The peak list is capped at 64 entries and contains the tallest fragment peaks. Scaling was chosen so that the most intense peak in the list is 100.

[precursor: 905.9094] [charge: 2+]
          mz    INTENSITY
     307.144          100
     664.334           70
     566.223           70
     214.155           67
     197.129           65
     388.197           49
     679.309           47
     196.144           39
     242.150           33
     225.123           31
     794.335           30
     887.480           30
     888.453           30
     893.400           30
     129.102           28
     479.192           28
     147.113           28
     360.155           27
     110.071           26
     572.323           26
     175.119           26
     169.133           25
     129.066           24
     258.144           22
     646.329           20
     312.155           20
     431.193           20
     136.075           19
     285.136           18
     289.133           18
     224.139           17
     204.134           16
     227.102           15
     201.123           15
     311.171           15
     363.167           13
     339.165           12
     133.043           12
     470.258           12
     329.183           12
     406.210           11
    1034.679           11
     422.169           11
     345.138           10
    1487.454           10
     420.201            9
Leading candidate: QLSSGTTNEVDISGDC(+57.02)K (99%)
Modified residues: carbamidomethylation on C16
Molecular formula: C71H119N21O32S
Calculated mass: 1809.8051 Da
Mass error: -0.5 ppm
Bonds covered: 10 of 16
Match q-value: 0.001
Taxon: Mus musculus
Cleavage: one end was not made by the enzyme
Order taken from the database: Q1-L2, S4-E9
Peak assignments: 147.113 [y1 +K], 307.144 [y2 +C(+57.02)], 422.169 [y3 +D], 479.192 [y4 +G], 566.223 [y5 +S], 679.309 [y6 +I], 794.335 [y7 +D], 893.400 [y8 +V], 242.150 [b2 +QL], 329.183 [b3 +S], 129.102 [y1-H2O], 289.133 [y2-H2O], 224.139 [b2-H2O], 225.123 [b2-NH3], 311.171 [b3-H2O], 312.155 [b3-NH3], 214.155 [a2], 201.123 [int(LS)], 258.144 [int(ISG)], 345.138 [int(TNE)], 133.043 [immonium C(cam)]

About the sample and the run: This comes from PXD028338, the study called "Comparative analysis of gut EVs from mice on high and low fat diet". Organism of origin: Mus musculus. The sample: material: small intestine-derived extracellular vesicles; treatment: high-fat diet; extract: ultracentrifugation and sucrose cushion EV pellet. Protease used: trypsin. The instrument was Q Exactive HF.